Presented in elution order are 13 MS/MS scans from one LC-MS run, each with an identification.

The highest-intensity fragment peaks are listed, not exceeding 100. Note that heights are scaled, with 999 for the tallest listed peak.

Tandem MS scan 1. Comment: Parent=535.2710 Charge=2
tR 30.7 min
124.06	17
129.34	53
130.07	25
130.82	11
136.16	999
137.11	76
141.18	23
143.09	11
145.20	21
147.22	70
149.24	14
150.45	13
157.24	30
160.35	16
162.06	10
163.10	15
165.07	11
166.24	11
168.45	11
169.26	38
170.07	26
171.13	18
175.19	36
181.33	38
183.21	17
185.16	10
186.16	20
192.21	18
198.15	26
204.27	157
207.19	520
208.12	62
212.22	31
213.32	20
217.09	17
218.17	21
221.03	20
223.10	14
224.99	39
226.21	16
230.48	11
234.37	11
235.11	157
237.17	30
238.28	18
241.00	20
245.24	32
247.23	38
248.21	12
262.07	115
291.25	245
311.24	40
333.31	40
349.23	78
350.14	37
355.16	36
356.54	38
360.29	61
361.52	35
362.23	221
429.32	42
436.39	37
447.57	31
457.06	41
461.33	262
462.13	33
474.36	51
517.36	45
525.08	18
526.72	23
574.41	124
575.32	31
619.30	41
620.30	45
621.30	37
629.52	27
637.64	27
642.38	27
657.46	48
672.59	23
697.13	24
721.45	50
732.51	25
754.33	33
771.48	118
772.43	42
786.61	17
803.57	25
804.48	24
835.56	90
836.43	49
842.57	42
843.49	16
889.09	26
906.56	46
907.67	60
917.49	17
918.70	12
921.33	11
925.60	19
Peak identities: y1 +K at 147.22 | y2 +G at 204.27 | y3 +S at 291.25 | y4 +A at 362.23 | y5 +V at 461.33 | y6 +I at 574.41 | y7 +M(ox) at 721.45 | y8 +N at 835.56 | b2 +YA at 235.11 | b3 +N at 349.23 | y2-H2O at 186.16 | a2 at 207.19 | y5 M+1 at 462.13 | y6 M+1 at 575.32 | y8 M+1 at 836.43
Peptide: YANM(ox)IVASGK (prob. 0.99)
PTMs: oxidation on M4; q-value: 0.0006

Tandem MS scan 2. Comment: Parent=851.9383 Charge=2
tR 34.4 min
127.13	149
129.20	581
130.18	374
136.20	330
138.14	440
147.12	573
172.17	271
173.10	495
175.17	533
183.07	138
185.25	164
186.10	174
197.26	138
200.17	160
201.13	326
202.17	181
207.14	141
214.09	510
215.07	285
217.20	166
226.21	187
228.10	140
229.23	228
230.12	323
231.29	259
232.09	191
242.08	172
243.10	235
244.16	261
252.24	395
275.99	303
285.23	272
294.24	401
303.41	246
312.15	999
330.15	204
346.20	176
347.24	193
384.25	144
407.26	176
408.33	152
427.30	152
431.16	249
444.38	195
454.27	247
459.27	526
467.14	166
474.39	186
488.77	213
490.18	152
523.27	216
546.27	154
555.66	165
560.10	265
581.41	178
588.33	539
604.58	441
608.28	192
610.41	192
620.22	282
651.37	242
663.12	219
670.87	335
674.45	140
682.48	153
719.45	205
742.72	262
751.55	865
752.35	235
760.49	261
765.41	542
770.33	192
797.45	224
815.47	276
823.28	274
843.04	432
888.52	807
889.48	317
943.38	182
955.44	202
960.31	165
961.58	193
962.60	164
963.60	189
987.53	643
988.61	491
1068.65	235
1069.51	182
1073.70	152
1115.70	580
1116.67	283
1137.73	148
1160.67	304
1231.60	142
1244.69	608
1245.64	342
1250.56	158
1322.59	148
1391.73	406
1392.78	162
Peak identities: y4 at 490.18 | y7 +GVN at 760.49 | y8 +Q at 888.52 | y9 +V at 987.53 | y10 +K at 1115.70 | y11 +E at 1244.69 | y12 +F at 1391.73 | b3 +SSH at 312.15 | b4 +F at 459.27 | b5 +E at 588.33 | b7 +KV at 815.47 | b8 +Q at 943.38 | b3-H2O at 294.24 | b7-H2O at 797.45 | a2 at 147.12 | a4 at 431.16 | y1 or b2 at 175.17 | p-H2O++ at 843.04 | y8 M+1 at 889.48 | y9 M+1 at 988.61 | y10 M+1 at 1116.67 | y11 M+1 at 1245.64 | y12 M+1 at 1392.78
Peptide: SSHFEKVQGVNAMIR (prob. 0.99)
PTMs: none; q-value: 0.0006

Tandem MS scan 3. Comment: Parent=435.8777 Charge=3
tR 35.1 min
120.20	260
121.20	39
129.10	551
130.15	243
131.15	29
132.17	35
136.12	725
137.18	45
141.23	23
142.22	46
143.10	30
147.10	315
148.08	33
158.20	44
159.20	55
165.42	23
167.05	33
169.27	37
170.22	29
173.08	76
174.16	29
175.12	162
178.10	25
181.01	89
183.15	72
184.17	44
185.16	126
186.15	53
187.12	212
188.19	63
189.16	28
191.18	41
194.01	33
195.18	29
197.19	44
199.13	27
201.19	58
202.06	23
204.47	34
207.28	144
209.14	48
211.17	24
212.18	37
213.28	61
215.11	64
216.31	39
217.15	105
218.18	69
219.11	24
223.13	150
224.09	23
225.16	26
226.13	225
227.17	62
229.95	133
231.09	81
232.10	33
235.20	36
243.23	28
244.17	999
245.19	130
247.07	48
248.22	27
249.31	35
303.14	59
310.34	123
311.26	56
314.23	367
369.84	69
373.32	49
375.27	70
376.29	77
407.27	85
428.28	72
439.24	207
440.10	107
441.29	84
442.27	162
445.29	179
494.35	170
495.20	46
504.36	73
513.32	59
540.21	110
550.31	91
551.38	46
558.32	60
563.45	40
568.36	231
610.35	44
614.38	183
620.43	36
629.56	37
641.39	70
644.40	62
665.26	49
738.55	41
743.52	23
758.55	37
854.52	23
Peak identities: y1 +K at 147.10 | y2 +P at 244.17 | y3 +Y at 407.27 | y4 +S at 494.35 | y5 +F at 641.39 | b3 +KYM(ox) at 439.24 | b4 +E at 568.36 | b5 +P at 665.26 | y1-H2O at 129.10 | y2-H2O at 226.13 | b4-H2O at 550.31 | immonium F at 120.20 | immonium Y at 136.12 | y4 M+1 at 495.20
Peptide: KYM(ox)EPFSYPK (prob. 0.99)
PTMs: oxidation on M3; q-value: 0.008

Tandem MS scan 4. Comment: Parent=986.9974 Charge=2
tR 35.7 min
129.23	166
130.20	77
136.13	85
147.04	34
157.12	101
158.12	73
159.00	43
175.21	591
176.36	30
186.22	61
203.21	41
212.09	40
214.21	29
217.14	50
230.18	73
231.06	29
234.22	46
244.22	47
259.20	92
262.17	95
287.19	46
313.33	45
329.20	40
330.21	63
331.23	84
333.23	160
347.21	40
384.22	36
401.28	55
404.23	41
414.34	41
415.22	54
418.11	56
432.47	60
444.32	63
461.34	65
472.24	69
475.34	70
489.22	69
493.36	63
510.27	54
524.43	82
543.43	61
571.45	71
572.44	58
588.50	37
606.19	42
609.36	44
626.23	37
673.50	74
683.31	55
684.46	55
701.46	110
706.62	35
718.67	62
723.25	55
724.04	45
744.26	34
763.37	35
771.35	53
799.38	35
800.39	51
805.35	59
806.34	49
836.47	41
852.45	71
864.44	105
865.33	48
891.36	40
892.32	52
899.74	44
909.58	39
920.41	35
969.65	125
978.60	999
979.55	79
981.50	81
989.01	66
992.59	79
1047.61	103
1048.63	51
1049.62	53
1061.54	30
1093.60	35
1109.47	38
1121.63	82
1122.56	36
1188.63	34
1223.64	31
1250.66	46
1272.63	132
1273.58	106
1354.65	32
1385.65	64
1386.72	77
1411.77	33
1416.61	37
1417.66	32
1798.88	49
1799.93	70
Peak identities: y1 +R at 175.21 | y3 +GD at 347.21 | y4 +Y at 510.27 | y11 at 1385.65 | b3 +RFN at 418.11 | b4 +A at 489.22 | b5 +V at 588.50 | y1-H2O at 157.12 | y3-H2O at 329.20 | y3-NH3 at 330.21 | y15-NH3 at 1799.93 | b2-NH3 at 287.19 | b3-NH3 at 401.28 | b4-NH3 at 472.24 | a1 at 129.23 | a4 at 461.34 | immonium Y at 136.13
Peptide: RFNAVVYKEENLYGDR (prob. 0.90)
PTMs: none; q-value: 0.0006

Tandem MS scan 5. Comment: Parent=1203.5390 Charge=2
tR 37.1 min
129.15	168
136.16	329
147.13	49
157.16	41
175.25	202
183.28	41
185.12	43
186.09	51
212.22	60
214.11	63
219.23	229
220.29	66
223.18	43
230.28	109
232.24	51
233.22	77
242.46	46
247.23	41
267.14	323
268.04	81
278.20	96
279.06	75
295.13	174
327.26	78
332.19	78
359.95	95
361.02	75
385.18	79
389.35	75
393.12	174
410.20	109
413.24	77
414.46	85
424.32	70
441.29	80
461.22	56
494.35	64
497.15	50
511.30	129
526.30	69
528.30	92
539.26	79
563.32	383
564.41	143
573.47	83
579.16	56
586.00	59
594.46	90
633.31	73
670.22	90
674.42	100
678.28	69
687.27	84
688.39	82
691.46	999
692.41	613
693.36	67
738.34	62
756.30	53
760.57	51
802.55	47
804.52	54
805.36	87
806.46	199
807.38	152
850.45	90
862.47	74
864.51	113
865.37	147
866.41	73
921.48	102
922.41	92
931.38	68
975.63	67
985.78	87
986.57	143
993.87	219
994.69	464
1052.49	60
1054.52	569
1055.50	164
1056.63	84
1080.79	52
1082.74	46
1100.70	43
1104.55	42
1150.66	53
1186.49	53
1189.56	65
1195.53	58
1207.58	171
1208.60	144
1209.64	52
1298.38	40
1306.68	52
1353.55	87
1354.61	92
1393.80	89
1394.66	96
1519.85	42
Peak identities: y1 +K at 147.13 | y5 at 594.46 | y6 +P at 691.46 | y7 +D at 806.46 | y8 +D at 921.48 | y10 +TK at 1150.66 | y11 +G at 1207.58 | y12 +V at 1306.68 | y13 +S at 1393.80 | b2 +YM at 295.13 | b4 +YD at 573.47 | b5 +N at 687.27 | b6 +Y at 850.45 | y1-H2O at 129.15 | y4-H2O at 413.24 | y6-NH3 at 674.42 | y11-H2O at 1189.56 | b5-NH3 at 670.22 | a2 at 267.14 | y11 M+1 at 1208.60 | y13 M+1 at 1394.66
Peptide: YMYDNYYSVGTKDDPYAGRK (prob. 0.99)
PTMs: none; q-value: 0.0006

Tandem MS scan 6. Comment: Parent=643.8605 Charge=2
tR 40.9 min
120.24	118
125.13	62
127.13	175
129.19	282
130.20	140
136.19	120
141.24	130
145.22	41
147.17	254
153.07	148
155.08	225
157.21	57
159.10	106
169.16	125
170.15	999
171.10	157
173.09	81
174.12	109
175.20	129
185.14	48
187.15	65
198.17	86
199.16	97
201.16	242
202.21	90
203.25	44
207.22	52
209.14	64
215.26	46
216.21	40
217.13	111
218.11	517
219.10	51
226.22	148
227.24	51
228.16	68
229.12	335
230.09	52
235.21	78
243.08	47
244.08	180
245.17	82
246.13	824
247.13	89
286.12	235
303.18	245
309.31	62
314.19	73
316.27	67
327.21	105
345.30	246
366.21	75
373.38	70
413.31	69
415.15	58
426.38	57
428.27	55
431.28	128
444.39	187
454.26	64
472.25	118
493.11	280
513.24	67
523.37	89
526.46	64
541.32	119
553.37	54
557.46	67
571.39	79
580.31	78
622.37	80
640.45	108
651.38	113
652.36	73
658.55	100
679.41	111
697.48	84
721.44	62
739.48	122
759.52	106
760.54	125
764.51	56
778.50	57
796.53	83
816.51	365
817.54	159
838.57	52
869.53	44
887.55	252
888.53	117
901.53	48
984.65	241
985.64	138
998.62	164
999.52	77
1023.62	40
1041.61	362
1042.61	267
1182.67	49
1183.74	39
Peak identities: y1 +K at 147.17 | y3 +VV at 345.30 | y4 +V at 444.39 | y5 +L at 557.46 | y6 +T at 658.55 | y7 +T at 759.52 | y8 +G at 816.51 | y9 +A at 887.55 | y10 +P at 984.65 | y10++ at 493.11 | b3 +NMG at 303.18 | y1-H2O at 129.19 | y3-H2O at 327.21 | y4-H2O at 426.38 | y6-H2O at 640.45 | y9-H2O at 869.53 | b2-H2O at 228.16 | b2-NH3 at 229.12 | b3-NH3 at 286.12 | b5-NH3 at 454.26 | a2 at 218.11 | b2 or y2 at 246.13 | y11 or b11 at 1041.61 | y8 M+1 at 817.54 | y9 M+1 at 888.53 | y10 M+1 at 985.64
Peptide: NMGPAGTTLVVVK (prob. 0.99)
PTMs: none; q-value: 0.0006

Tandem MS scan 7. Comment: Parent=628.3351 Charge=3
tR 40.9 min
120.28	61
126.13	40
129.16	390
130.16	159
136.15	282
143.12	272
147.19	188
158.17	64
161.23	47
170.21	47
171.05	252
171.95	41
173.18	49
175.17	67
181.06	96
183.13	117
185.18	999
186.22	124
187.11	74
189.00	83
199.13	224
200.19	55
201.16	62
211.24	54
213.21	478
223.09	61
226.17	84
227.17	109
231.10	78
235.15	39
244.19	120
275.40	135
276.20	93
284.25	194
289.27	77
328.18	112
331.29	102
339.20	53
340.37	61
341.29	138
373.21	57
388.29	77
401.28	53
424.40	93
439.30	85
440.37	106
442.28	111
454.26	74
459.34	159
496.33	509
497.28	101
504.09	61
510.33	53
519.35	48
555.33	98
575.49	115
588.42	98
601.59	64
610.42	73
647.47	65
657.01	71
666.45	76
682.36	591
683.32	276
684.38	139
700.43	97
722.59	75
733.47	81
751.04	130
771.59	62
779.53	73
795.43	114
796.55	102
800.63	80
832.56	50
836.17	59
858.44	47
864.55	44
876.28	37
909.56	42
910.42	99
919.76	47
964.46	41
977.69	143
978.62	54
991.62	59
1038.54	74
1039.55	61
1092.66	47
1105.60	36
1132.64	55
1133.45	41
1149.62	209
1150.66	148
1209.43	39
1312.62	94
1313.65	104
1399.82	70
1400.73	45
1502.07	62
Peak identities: y1 +K at 147.19 | y2 +K at 275.40 | y3 +I at 388.29 | y4 +A at 459.34 | y8 at 977.69 | y9 +D at 1092.66 | y10 +G at 1149.62 | y10++ at 575.49 | y11 +Y at 1312.62 | y11++ at 657.01 | y12 +S at 1399.82 | y12++ at 700.43 | y13++ +T at 751.04 | y14++ +V at 800.63 | y15++ +A at 836.17 | b2 +VI at 213.21 | b3 +A at 284.25 | y1-H2O at 129.16 | y4-NH3 at 442.28 | y10-NH3 at 1132.64 | a2 at 185.18 | immonium F at 120.28 | immonium Y at 136.15 | y8 M+1 at 978.62 | y10-NH3 M+1 at 1133.45 | y10 M+1 at 1150.66 | y12 M+1 at 1400.73
Peptide: VIAVTSYGDDFQQAIKK (prob. 0.99)
PTMs: none; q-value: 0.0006

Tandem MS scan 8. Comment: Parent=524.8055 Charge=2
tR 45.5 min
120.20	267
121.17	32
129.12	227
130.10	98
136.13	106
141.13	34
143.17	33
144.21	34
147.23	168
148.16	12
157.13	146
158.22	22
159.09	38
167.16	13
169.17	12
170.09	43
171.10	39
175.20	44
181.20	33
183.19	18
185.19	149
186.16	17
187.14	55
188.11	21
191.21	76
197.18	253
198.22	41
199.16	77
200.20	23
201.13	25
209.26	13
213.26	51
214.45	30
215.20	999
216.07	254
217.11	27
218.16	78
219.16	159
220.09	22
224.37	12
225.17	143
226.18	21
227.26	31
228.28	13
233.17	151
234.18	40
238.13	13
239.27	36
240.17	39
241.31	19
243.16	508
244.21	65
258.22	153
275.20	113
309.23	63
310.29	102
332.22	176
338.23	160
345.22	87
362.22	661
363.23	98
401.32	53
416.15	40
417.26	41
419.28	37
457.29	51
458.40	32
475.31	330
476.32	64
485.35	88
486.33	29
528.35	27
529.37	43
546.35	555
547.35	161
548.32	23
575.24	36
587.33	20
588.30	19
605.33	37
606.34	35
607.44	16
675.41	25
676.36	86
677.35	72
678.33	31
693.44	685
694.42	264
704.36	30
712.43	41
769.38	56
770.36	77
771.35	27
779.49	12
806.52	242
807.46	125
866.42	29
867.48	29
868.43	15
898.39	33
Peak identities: y1 +K at 147.23 | y2 +Q at 275.20 | y3 +S at 362.22 | y4 +I at 475.31 | y5 +A at 546.35 | y6 +F at 693.44 | y7 +I at 806.52 | b2 +EL at 243.16 | y1-H2O at 129.12 | y2-NH3 at 258.22 | y3-NH3 at 345.22 | y4-H2O at 457.29 | y5-H2O at 528.35 | y5-NH3 at 529.37 | y6-H2O at 675.41 | y6-NH3 at 676.36 | b2-H2O at 225.17 | b3-H2O at 338.23 | b4-H2O at 485.35 | a2 at 215.20 | immonium F at 120.20 | y3 M+1 at 363.23 | y4 M+1 at 476.32 | b4-H2O M+1 at 486.33 | y5 M+1 at 547.35 | y6 M+1 at 694.42 | y7 M+1 at 807.46
Peptide: ELIFAISQK (prob. 0.99)
PTMs: none; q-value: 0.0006

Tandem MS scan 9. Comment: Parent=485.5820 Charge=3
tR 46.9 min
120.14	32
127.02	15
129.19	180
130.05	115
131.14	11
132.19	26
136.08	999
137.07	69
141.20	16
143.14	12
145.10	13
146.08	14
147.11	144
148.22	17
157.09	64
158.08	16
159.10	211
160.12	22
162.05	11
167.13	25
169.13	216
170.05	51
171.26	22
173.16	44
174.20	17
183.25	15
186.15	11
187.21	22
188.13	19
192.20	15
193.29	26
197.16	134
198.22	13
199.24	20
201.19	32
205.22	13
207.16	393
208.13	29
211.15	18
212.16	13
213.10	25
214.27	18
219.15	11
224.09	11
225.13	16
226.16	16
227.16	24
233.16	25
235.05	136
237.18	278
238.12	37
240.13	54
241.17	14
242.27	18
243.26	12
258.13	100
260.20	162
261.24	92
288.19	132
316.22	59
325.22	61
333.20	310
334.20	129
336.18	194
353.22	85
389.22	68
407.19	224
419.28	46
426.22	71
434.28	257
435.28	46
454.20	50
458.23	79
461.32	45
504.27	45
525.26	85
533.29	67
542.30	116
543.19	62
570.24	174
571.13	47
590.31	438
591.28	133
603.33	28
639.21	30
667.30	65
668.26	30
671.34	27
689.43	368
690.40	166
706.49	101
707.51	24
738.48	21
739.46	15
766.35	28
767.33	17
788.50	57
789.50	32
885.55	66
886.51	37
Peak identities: y1 +K at 147.11 | y2 +W at 333.20 | y2++ at 167.13 | y3 +T at 434.28 | y4 +V at 533.29 | y5 +G at 590.31 | y6 +V at 689.43 | y7 +V at 788.50 | y8 +P at 885.55 | y9++ +Y at 525.26 | b2 +AY at 235.05 | b4 +GD at 407.19 | b5 +Y at 570.24 | b6 +P at 667.30 | b7 +V at 766.35 | y1-H2O at 129.19 | y2-NH3 at 316.22 | y6-H2O++ at 336.18 | a2 at 207.16 | immonium Y at 136.08 | immonium W at 159.10 | y3 M+1 at 435.28 | b5 M+1 at 571.13 | y5 M+1 at 591.28 | b6 M+1 at 668.26 | y6 M+1 at 690.40 | b7 M+1 at 767.33 | y7 M+1 at 789.50 | y8 M+1 at 886.51
Peptide: AYGDYPVVGVTWK (prob. 0.99)
PTMs: none; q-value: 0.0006

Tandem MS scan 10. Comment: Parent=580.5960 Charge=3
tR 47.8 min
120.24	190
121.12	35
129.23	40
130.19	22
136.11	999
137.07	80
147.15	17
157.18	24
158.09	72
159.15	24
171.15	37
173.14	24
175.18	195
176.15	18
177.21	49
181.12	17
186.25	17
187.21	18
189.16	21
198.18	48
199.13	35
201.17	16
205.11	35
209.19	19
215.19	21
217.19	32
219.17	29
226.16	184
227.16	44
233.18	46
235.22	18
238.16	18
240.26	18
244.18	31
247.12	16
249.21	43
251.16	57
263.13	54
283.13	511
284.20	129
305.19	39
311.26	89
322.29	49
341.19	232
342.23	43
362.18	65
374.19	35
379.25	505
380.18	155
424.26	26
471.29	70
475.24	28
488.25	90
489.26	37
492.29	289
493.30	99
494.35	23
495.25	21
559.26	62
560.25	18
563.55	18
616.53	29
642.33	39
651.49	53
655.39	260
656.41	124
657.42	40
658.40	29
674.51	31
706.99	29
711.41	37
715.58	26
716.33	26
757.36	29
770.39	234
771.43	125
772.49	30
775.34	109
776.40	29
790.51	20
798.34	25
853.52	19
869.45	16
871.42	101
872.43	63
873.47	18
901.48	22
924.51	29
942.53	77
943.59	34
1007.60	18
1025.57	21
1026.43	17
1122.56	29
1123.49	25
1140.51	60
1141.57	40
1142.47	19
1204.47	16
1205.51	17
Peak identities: y1 +R at 175.18 | y2 +F at 322.29 | y3 +G at 379.25 | y4 +I at 492.29 | y5 +Y at 655.39 | y6 +D at 770.39 | y7 +T at 871.42 | y8 +A at 942.53 | b2 +YF at 311.26 | b6 at 798.34 | y1-H2O at 157.18 | y1-NH3 at 158.09 | y2-NH3 at 305.19 | y3-NH3 at 362.18 | y8-H2O at 924.51 | a2 at 283.13 | immonium F at 120.24 | immonium Y at 136.11 | y3 M+1 at 380.18 | y4 M+1 at 493.30 | y5 M+1 at 656.41 | y6 M+1 at 771.43 | y7 M+1 at 872.43 | y8 M+1 at 943.59
Peptide: YFPQDM(ox)ATDYIGFR (prob. 0.99)
PTMs: oxidation on M6; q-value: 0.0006

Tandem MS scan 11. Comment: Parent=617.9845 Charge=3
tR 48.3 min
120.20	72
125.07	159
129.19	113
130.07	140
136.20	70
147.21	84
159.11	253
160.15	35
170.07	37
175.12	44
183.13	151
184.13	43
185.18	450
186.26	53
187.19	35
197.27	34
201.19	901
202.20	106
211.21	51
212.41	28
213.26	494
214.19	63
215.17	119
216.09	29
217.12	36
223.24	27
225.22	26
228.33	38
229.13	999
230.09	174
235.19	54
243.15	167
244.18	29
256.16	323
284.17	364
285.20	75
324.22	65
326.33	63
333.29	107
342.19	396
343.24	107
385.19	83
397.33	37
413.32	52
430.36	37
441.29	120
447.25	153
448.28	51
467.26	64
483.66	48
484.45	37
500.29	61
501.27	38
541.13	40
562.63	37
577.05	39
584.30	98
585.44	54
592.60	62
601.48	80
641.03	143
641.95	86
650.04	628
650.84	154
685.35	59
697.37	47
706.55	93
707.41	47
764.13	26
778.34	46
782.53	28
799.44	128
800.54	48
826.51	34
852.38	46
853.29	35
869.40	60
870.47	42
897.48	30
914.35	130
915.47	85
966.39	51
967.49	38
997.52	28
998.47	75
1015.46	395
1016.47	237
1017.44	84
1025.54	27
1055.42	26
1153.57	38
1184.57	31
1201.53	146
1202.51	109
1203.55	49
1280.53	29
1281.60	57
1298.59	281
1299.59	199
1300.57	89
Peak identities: y1 +K at 147.21 | y2 +W at 333.29 | y3 +N at 447.25 | y4 +H at 584.30 | y5 +T at 685.35 | y6 +N at 799.44 | y7 +D at 914.35 | y8 +T at 1015.46 | y9 +W at 1201.53 | y9++ at 601.48 | y10 +P at 1298.59 | y10++ at 650.04 | y11++ +L at 706.55 | b2 +VE at 229.13 | b3 +I at 342.19 | b4 +V at 441.29 | y1-H2O at 129.19 | y1-NH3 at 130.07 | y8-NH3 at 998.47 | y10-NH3 at 1281.60 | y10-H2O++ at 641.03 | b2-H2O at 211.21 | b3-H2O at 324.22 | a2 at 201.19 | a4 at 413.32 | immonium W at 159.11 | y3 M+1 at 448.28 | y6 M+1 at 800.54 | y7 M+1 at 915.47 | y8 M+1 at 1016.47 | y9 M+1 at 1202.51 | y10 M+1 at 1299.59
Peptide: VEIVLPWTDNTHNWK (prob. 0.99)
PTMs: none; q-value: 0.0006

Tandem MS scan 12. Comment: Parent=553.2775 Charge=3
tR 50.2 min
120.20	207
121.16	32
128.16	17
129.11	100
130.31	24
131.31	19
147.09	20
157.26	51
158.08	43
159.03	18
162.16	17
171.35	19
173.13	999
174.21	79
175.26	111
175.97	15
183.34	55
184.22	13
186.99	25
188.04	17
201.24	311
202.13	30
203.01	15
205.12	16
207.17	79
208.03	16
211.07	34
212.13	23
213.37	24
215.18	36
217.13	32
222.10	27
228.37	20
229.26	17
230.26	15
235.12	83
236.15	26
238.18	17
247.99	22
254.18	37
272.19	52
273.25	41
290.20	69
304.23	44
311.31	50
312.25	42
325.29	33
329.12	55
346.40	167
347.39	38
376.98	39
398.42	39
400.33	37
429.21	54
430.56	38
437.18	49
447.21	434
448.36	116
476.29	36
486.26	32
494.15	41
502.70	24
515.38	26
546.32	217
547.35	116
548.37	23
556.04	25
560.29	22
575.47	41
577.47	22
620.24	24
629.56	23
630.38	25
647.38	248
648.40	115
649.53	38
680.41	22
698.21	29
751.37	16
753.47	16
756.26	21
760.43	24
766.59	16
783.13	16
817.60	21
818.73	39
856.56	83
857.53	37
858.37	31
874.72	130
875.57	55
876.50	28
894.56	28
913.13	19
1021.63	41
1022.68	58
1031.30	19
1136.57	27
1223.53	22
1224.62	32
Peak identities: y1 +R at 175.26 | y3 +GN at 346.40 | y4 +T at 447.21 | y5 +V at 546.32 | y6 +T at 647.38 | y7 +L at 760.43 | y8 +G at 817.60 | y9 +G at 874.72 | y10 +F at 1021.63 | y11 +D at 1136.57 | b2 +SI at 201.24 | y1-H2O at 157.26 | y9-H2O at 856.56 | a2 at 173.13 | immonium F at 120.20 | y4 M+1 at 448.36 | y6 M+1 at 648.40 | y9-H2O M+1 at 857.53 | y9 M+1 at 875.57
Peptide: SIFSSDFGGLTVTGNR (prob. 0.99)
PTMs: none; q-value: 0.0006

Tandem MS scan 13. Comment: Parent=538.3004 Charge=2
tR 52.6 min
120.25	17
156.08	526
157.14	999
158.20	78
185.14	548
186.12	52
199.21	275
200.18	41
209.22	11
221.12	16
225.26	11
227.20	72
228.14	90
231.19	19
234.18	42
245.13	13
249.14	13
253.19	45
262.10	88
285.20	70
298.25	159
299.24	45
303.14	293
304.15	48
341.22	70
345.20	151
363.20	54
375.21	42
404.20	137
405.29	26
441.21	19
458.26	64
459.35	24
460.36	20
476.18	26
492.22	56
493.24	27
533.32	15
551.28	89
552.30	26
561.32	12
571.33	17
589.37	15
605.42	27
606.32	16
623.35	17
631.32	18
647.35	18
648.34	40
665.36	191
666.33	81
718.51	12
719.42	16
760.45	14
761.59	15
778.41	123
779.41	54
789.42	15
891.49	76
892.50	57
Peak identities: y1 +H at 156.08 | y2 +F at 303.14 | y3 +T at 404.20 | y4 +F at 551.28 | y5 +N at 665.36 | y6 +I at 778.41 | y7 +L at 891.49 | b2 +AL at 185.14 | b3 +L at 298.25 | y2-H2O at 285.20 | y5-NH3 at 648.34 | a2 at 157.14 | y3 M+1 at 405.29 | y4 M+1 at 552.30 | y5 M+1 at 666.33 | y6 M+1 at 779.41
Peptide: ALLINFTFH (prob. 0.99)
PTMs: none; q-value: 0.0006

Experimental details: Sample source (organism): Flavobacterium sp. 316. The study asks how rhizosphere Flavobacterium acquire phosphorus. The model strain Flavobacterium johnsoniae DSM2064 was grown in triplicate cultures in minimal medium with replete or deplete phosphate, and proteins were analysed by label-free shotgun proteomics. Experimental condition: strain: DSM2064 (UW101); treatment: phosphate deplete; dose: 50 µM KH2PO4; medium: Minimal A medium with glucose. Proteins were proteolysed with trypsin. Run on Orbitrap Fusion ETD. Fragment tolerance: 0.5 m/z.